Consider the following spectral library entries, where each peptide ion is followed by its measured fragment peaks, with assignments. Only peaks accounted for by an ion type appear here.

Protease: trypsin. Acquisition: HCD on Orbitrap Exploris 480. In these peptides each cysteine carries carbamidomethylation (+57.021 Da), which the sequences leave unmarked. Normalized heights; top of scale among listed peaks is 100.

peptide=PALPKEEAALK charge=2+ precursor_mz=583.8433
(102.06, 6) [imm E]
(129.10, 25) [y1-H2O]
(130.09, 8) [y1-NH3]
(141.10, 18) [a2]
(147.11, 19) [y1]
(169.10, 86) [b2]
(226.16, 5) [internal PK]
(254.19, 1) [a3]
(260.20, 6) [y2]
(282.18, 32) [b3]
(331.24, 2) [y3]
(394.73, 2) [y7 2+]
(402.27, 3) [y4]
(443.26, 21) [y8 2+]
(454.25, 3) [b9 2+]
(499.80, 20) [y9 2+]
(510.79, 2) [b10 2+]
(531.31, 3) [y5]
(535.32, 6) [y10 2+]
(574.84, 1) [parent-H2O 2+]
(626.32, 10) [internal PKEEAA]
(642.35, 2) [y6-H2O]
(660.36, 6) [y6]
(765.41, 3) [b7]
(788.45, 6) [y7]
(836.45, 2) [b8]
(867.49, 3) [y8-H2O]
(885.51, 100) [y8]
(907.49, 12) [b9]
(998.59, 11) [y9]
(1020.57, 8) [b10]
(1069.63, 7) [y10]
ID confidence: 0.99

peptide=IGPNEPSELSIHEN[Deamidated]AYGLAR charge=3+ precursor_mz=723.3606
(102.06, 6) [imm E]
(110.07, 10) [imm H]
(136.08, 17) [imm Y]
(175.12, 9) [y1]
(201.12, 4) [internal LS]
(212.10, 13) [internal PN]
(235.11, 5) [internal AY]
(341.15, 13) [internal PNE]
(398.17, 10) [internal GPNE]
(511.25, 4) [b5]
(516.25, 10) [y9 2+]
(616.31, 6) [y11 2+]
(650.36, 10) [y6]
(666.66, 45) [y18 3+]
(672.85, 6) [y12 2+]
(685.67, 15) [y19 3+]
(765.39, 14) [y7]
(780.89, 8) [y14 2+]
(820.42, 5) [y15-H2O 2+]
(829.41, 100) [y15 2+]
(884.93, 11) [y16-H2O 2+]
(893.94, 13) [y16 2+]
(894.44, 21) [y8]
(942.43, 5) [y17-NH3 2+]
(950.96, 12) [y17 2+]
(999.50, 10) [y18 2+]
(1028.01, 8) [y19 2+]
(1031.50, 13) [y9]
(1231.61, 5) [y11]
ID confidence: 0.98

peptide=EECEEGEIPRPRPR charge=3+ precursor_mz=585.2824
(102.06, 18) [a1]
(133.04, 26) [imm C(cam)]
(157.11, 3) [y1-H2O]
(175.12, 3) [y1]
(231.10, 20) [a2]
(241.08, 15) [b2-H2O]
(259.09, 12) [b2]
(290.08, 8) [internal EC]
(389.74, 8) [y6 2+]
(401.11, 14) [b3-H2O]
(419.13, 4) [b3]
(437.78, 3) [y7-NH3 2+]
(446.29, 12) [y7 2+]
(499.25, 24) [y12 3+]
(510.81, 4) [y8 2+]
(530.16, 3) [b4-H2O]
(530.81, 8) [y9-NH3 2+]
(539.32, 45) [y9 2+]
(542.26, 3) [y13 3+]
(579.28, 100) [parent-H2O 3+]
(594.83, 7) [y10-H2O 2+]
(595.33, 9) [y10-H2O 2+ M+1]
(603.84, 38) [y10 2+]
(659.35, 9) [y11-H2O 2+]
(668.36, 44) [y11 2+]
(739.37, 4) [y12-H2O 2+]
(739.86, 14) [y12-NH3 2+]
(748.38, 59) [y12 2+]
(804.39, 3) [y13-NH3 2+]
(812.90, 5) [y13 2+]
ID confidence: 0.99